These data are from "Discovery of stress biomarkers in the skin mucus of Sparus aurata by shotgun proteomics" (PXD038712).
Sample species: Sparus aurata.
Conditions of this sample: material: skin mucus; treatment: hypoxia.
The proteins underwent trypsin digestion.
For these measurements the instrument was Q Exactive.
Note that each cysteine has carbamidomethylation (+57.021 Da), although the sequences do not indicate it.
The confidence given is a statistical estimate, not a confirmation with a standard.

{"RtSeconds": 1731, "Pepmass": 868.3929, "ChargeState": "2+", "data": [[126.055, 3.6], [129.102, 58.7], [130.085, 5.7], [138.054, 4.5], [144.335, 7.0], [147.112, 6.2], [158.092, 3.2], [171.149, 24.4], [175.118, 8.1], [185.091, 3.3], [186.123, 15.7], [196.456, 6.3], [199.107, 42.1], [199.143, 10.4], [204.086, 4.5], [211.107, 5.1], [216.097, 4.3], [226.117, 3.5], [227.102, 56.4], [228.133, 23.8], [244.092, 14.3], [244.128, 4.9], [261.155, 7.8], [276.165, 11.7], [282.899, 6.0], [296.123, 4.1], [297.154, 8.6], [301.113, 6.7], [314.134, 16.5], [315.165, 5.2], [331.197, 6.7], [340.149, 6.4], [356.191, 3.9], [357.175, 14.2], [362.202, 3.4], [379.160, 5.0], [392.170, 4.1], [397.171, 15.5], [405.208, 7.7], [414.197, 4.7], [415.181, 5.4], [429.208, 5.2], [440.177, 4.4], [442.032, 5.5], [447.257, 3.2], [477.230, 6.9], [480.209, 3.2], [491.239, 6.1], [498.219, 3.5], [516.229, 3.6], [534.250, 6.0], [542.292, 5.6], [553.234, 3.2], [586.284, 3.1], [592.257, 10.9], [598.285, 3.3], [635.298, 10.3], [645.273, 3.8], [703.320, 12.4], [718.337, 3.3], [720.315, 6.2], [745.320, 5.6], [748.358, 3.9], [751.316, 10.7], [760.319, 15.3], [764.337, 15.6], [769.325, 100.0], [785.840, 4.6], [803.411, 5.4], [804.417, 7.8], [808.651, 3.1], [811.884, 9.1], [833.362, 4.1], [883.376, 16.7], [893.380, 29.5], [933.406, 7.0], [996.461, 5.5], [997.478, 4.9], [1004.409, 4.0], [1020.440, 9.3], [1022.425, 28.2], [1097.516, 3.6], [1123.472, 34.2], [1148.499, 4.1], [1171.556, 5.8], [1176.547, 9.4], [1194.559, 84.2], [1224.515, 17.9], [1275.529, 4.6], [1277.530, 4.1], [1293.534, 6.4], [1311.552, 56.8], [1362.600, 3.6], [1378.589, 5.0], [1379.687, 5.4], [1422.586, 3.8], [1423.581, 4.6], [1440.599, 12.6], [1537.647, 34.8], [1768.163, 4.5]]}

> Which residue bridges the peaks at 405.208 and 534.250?
It works out to 129.042, which fits glutamate (E) (residue mass 129.043).

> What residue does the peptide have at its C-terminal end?
It is arginine (R).

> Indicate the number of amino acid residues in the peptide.
15 amino acid residues.

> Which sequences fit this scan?
#1 VVPESTTEEETEETR [99%]

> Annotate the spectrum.
175.118: y1, 276.165: y2, 405.208: y3, 534.250: y4, 635.298: y5, 764.337: y6, 893.380: y7, 1022.425: y8, 1123.472: y9, 1224.515: y10, 1311.552: y11, 1440.599: y12, 1537.647: y13, 769.325: y13++, 199.143: b2, 158.092: y1-NH3, 1004.409: y8-H2O, 553.234: y9-H2O++, 1293.534: y11-H2O, 1422.586: y12-H2O, 760.319: y13-H2O++, 171.149: a2, 296.123: internal PES-H2O, 314.134: internal PES, 415.181: internal PEST, 516.229: internal PESTT, 645.273: internal PESTTE, 1423.581: y12-H2O isotope
Looks chimeric with: INEGKPTLYQDDTNK/2 at m/z 868.43, with 147.112: y1, 228.133: b2, 261.155: y2, 357.175: b3, 362.202: y3, 414.197: b4, 477.230: y4, 542.292: b5, 592.257: y5, 720.315: y6, 883.376: y7, 996.461: y8, 1194.559: y10